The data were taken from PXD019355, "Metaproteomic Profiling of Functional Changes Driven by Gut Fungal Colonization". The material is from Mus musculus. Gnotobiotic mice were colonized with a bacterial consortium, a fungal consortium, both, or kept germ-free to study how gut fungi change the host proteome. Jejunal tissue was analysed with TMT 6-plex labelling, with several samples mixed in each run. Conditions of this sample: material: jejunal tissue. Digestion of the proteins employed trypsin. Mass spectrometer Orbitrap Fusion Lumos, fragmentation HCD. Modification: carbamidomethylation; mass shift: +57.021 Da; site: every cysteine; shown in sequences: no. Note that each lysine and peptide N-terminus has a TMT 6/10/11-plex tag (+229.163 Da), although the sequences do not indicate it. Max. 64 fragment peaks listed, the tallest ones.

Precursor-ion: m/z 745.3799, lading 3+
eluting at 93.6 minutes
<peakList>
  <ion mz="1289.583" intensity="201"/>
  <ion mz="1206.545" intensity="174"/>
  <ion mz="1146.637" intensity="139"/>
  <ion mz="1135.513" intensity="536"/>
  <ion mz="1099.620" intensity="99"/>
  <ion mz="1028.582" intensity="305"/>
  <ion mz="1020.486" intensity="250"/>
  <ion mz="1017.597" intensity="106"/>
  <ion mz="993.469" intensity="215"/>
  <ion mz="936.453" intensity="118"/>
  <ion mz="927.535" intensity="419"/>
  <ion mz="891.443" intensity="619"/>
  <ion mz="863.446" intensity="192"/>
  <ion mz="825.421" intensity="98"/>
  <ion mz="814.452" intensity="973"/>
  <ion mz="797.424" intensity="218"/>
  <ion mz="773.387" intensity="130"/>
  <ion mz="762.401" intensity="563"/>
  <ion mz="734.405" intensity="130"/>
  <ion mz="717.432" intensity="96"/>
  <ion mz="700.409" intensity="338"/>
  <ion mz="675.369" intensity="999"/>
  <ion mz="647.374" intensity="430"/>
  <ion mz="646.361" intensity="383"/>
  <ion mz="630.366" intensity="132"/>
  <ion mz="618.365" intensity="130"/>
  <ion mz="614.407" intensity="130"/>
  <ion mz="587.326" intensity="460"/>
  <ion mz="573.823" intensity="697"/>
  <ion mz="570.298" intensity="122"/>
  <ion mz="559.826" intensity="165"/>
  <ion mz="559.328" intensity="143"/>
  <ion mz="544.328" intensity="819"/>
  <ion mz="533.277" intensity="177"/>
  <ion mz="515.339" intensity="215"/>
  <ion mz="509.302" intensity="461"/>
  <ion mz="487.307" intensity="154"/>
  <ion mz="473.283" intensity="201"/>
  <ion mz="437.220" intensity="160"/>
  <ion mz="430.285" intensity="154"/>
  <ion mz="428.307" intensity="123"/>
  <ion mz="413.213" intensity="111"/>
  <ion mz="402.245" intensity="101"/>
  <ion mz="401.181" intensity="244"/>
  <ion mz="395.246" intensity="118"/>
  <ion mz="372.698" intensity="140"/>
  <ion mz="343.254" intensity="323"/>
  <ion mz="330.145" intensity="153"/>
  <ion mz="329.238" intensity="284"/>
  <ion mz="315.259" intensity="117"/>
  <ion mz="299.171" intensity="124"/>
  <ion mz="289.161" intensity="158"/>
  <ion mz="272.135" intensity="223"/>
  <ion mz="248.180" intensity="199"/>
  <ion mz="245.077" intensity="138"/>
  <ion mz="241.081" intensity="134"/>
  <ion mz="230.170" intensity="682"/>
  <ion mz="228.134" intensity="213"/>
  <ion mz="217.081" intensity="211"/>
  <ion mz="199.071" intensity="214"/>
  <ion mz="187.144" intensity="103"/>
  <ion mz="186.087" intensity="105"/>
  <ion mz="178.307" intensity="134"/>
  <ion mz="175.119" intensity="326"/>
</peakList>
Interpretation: LSGGMSEEDATLNLNAINR
Estimated confidence: confident, 99%
Mods: only the fixed ones
Monoisotopic mass: 2233.1212 Da
Error: -1.5 ppm
Share of listed intensity explained: 68%
Bonds covered: 18 of 18
Taxon: Mus musculus
Peptide ends: one end was not made by the enzyme
Ions assigned: 675.37 is b5 | 814.45 is y7 | 544.33 is b4 | 230.17 is tag ion | 891.44 is b7 | 762.40 is b6 | 1135.51 is b9 | 587.33 is y5 | 647.37 is a5 | 927.54 is y8 | 700.41 is y6 | 175.12 is y1 | 343.25 is b1 | 1028.58 is y9 | 1020.49 is b8 | 272.14 is y2-NH3 | 797.42 is y7-NH3 | 199.07 is int(SE-H2O) | 228.13 is int(LN) | 217.08 is int(SE) | 1289.58 is b11-H2O | 473.28 is y4 | 863.45 is a7 | 1206.55 is b10 | 289.16 is y2 | 487.31 is b3 | 430.29 is b2 | 245.08 is int(ED) | 734.41 is a6 | 299.17 is int(LNA) | 570.30 is y5-NH3 | 315.26 is a1 | 413.21 is int(NLNA) | 186.09 is int(NA) | 402.25 is y3 | 1099.62 is y10